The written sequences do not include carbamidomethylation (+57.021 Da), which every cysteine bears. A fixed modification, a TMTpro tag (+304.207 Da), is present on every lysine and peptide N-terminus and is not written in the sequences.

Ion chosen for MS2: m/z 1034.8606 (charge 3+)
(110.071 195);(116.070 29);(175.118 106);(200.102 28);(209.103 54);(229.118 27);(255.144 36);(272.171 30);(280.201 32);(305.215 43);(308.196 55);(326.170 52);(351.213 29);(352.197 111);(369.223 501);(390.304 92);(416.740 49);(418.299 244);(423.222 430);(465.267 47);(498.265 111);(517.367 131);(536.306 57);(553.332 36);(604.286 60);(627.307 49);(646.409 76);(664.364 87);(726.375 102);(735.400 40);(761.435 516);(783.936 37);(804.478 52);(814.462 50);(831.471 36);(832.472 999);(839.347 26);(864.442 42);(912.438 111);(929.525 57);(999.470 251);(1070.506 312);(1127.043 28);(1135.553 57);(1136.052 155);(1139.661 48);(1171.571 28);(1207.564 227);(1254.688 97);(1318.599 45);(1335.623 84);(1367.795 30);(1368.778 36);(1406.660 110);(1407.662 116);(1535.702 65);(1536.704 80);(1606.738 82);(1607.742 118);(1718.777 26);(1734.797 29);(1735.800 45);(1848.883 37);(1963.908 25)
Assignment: IVEDAPPIDLQAEAQHASGEVEEPPR as its M+1 isotope (probable, 85%)
Modifications: only the fixed ones
Formula: C128[13C]7H214N34[15N]2O47
Bonds covered: 23 of 25
Protein: DNA-directed RNA polymerase II subunit RPB2 (POLR2B, P30876)
Taxon: Homo sapiens
Neutral mass: 3101.560 Da (M+1 peak)
Annotation:
immonium H 110.071
y1 175.118
QA internal 200.102
HA internal 209.103
VE internal 229.118
y2-NH3 255.144
y2 272.171
whole tag 305.215
PPI internal 308.196
PID internal 326.170
y3-H2O 351.213
y3-NH3 352.197
y3 369.223
a1 390.304
b1 418.299
PPID internal 423.222
y4 498.265
b2 517.367
PPIDL internal 536.306
y11++ 604.286
y5 627.307
b3 646.409
PPIDLQ internal 664.364
y6 726.375
b4 761.435
a5 804.478
b5-H2O 814.462
b5 832.472
y8 912.438
b6 929.525
y9 999.470
y10 1070.506
y21-NH3++ 1127.043
y21++ 1135.553
y21++ isotope 1136.052
b8 1139.661
y11 1207.564
b9 1254.688
y12-NH3 1318.599
y12 1335.623
y13 1406.660
y13 isotope 1407.662
y14 1535.702
y14 isotope 1536.704
y15 1606.738
y15 isotope 1607.742
y16 1734.797
y16 isotope 1735.800

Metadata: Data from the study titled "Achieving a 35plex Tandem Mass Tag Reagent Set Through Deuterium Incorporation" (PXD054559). The sample originates from Homo sapiens. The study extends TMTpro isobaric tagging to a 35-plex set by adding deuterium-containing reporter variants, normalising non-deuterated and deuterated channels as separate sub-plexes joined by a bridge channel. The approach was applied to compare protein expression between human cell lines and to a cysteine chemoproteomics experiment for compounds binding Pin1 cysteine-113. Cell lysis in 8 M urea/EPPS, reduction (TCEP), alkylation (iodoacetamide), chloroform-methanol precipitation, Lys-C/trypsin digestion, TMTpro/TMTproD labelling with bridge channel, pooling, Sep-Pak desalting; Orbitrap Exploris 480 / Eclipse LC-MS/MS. Conditions of this sample: material: cells. Proteolysis: trypsin. Fragmentation by HCD.